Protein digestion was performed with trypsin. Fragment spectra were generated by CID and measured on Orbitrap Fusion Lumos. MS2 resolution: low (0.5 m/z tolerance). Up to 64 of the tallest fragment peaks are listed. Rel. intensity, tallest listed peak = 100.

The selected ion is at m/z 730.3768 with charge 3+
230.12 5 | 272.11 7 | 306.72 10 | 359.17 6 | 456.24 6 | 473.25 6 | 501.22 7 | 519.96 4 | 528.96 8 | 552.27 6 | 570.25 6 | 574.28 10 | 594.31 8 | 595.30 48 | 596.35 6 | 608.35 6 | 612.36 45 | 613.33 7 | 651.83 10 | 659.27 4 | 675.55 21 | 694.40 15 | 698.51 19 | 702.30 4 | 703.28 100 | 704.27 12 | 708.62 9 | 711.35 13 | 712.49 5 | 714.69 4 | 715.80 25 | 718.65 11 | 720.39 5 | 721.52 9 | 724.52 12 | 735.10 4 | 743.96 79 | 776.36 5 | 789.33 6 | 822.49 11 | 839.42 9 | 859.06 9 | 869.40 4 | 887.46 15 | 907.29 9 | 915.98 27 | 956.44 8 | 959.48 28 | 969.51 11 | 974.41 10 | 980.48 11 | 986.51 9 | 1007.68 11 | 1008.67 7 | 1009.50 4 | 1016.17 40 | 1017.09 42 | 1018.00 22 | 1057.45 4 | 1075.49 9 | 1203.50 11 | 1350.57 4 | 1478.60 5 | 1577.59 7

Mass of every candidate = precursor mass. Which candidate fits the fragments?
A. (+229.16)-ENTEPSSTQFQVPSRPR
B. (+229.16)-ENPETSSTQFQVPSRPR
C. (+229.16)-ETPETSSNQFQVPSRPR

Answer: A

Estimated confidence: 99%
Fragment ions: 272.11 = y2+, 306.72 = y5++, 359.17 = b1+, 456.24 = b2-NH3+, 473.25 = b2+, 574.28 = b3+, 594.31 = y5-H2O+, 595.30 = y5-NH3+, 596.35 = y5-NH3+ 13C, 608.35 = y10++, 612.36 = y5+, 613.33 = y5+ 13C, 651.83 = y11++, 694.40 = y6-NH3+, 703.28 = b4+, 704.27 = b4+ 13C, 711.35 = y6+, 712.49 = y6+ 13C, 724.52 = parent-H2O+++, 743.96 = y13++, 789.33 = b12++, 822.49 = y7-NH3+, 839.42 = y7+, 859.06 = y15++, 869.40 = b6-H2O+, 887.46 = b6+, 915.98 = y16++, 956.44 = b7-H2O+, 959.48 = b15++, 969.51 = y8-NH3+, 974.41 = b7+, 986.51 = y8+, 1057.45 = b8-H2O+, 1075.49 = b8+, 1203.50 = b9+, 1350.57 = b10+, 1478.60 = b11+, 1577.59 = b12+